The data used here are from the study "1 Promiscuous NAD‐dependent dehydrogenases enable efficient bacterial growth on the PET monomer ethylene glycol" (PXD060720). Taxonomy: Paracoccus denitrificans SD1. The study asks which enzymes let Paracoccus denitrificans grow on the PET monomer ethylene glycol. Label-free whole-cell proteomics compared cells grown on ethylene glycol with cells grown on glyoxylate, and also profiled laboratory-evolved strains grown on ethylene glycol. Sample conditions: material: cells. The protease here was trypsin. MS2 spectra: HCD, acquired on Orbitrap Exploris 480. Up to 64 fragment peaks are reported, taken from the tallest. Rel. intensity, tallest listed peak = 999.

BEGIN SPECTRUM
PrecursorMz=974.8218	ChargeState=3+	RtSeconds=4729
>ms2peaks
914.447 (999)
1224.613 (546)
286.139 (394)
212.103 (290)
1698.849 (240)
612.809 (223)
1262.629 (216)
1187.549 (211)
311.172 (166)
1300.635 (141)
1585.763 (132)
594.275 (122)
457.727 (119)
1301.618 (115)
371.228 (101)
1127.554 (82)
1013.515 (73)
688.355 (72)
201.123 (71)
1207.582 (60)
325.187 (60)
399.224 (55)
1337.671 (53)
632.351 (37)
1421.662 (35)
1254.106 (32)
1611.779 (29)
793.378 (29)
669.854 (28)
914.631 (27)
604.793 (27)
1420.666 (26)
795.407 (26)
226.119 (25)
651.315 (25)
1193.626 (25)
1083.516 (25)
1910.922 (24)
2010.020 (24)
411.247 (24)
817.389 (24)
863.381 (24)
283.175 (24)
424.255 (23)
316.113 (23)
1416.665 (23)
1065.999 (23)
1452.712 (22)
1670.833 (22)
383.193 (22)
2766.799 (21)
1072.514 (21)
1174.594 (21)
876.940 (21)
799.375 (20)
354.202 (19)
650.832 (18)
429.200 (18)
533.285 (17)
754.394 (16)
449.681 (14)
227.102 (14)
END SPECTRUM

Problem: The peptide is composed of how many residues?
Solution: Peptide length = 25 residues.

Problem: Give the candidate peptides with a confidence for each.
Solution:
1. GLDIPQVAHVYNYDLPNVPENYVHR: 99%

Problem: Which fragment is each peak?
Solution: [(914.447, "y7+"), (1224.613, "y10+"), (286.139, "b3+"), (212.103, "int PN"), (1698.849, "b15+"), (612.809, "y10++"), (1262.629, "y21++"), (311.172, "int PNV"), (1585.763, "b14+"), (457.727, "y7++"), (371.228, "a4+"), (1127.554, "y9+"), (1013.515, "y8+"), (688.355, "y5+"), (1207.582, "y10-NH3+"), (325.187, "int PQV"), (399.224, "b4+"), (632.351, "int PQVAHV"), (1254.106, "y21-NH3++"), (793.378, "b14++"), (226.119, "int PQ"), (1193.626, "b11+"), (411.247, "y3+"), (817.389, "y6+"), (424.255, "int LPNV"), (1452.712, "y12+"), (799.375, "y6-H2O+"), (533.285, "int PQVAH"), (227.102, "int PE")]

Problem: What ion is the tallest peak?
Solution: m/z 914.447 corresponds to y7+, i.e. the last 7 residues (PENYVHR), charge 1+.